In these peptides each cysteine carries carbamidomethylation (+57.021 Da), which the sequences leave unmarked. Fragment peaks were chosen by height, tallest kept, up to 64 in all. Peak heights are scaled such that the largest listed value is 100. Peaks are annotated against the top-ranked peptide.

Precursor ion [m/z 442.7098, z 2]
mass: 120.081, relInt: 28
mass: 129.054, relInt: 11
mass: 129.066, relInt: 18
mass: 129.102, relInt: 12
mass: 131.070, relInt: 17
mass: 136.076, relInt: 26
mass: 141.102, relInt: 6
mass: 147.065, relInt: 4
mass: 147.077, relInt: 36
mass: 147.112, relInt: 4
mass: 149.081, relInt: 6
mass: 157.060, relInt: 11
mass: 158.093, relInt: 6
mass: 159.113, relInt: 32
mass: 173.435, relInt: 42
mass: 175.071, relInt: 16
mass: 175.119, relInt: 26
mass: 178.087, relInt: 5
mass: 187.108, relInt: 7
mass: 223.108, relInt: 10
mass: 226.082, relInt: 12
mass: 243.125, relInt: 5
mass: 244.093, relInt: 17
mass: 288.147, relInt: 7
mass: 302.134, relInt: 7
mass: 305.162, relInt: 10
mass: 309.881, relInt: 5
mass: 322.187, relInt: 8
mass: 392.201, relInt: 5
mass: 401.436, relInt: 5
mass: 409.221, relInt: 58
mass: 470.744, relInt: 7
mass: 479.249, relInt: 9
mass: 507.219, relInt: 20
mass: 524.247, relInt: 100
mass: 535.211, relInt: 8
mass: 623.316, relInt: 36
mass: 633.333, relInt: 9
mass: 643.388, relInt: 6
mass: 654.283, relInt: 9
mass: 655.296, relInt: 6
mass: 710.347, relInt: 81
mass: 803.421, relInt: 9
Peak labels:
175.119 y1
322.187 y2
409.221 y3
524.247 y4
623.316 y5
710.347 y6
175.071 b2
158.093 y1-NH3
305.162 y2-NH3
507.219 y4-NH3
157.060 b2-H2O
244.093 b3-H2O
147.077 a2
159.113 internal-SV-CO
187.108 internal-SV
302.134 internal-SVD
120.081 imm(F)
Best candidate: SSSVDSFR (prob. 99%)
Molecular formula: C36H57N11O15 | Theoretical neutral mass: 883.4036 Da | Precursor mass error: +1.7 ppm | Share of listed intensity explained: 65% | Bonds covered: 6 of 7 | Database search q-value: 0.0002 | Protein match: Centrosomal protein CCDC61 (Ccdc61, Q3UJV1) | Organism: Mus musculus | Measured neutral mass: 883.405 Da | Order not shown by the fragments: none

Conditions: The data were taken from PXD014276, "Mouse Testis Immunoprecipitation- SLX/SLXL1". Biological source: Mus musculus. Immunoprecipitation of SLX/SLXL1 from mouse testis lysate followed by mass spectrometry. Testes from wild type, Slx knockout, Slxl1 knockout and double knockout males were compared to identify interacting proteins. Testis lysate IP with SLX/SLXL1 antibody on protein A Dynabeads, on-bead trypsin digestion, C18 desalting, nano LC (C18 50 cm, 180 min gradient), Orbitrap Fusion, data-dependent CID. The sample: material: testis lysate; treatment: SLX/SLXL1 antibody immunoprecipitation. Protease for the digest: trypsin. Dissociation method: HCD.